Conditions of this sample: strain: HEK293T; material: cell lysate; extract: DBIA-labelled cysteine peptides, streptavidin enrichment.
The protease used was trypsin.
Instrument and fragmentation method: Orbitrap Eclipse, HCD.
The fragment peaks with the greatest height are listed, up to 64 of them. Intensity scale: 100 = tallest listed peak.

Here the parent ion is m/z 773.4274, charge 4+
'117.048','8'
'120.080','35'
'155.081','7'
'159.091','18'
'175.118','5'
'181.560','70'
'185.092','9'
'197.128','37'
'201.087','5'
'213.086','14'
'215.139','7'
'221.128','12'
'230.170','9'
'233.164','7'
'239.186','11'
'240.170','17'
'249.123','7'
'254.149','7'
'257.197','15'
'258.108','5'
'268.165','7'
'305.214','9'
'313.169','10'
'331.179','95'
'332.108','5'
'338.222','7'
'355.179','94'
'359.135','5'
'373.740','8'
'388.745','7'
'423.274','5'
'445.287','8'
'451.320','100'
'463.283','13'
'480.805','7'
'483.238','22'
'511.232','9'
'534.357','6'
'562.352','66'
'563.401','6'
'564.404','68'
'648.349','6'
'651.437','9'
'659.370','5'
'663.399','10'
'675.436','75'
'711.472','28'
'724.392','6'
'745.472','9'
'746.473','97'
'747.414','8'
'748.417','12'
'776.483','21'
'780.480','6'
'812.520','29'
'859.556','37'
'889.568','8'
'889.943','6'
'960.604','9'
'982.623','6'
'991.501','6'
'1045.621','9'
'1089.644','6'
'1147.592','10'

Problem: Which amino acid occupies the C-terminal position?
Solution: Residue: lysine (K).

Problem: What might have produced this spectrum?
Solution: [TMTpro]-GTVLALTENNFDDTIAEGITFIK[TMTpro] (99%)

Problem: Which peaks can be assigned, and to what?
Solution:
120.08: immonium F
197.13: int(LT-H2O)
201.09: int(AE)
215.14: int(LT)
221.13: int(TF-CO)
249.12: int(TF)
258.11: int(AEG)
305.21: cleaved tag
332.11: int(DDT)
451.32: y1
463.28: b2
534.36: a3
562.35: b3
564.40: y2
675.44: b4
711.47: y3
746.47: b5
812.52: y4
859.56: b6
960.60: b7
982.62: y6
1089.64: b8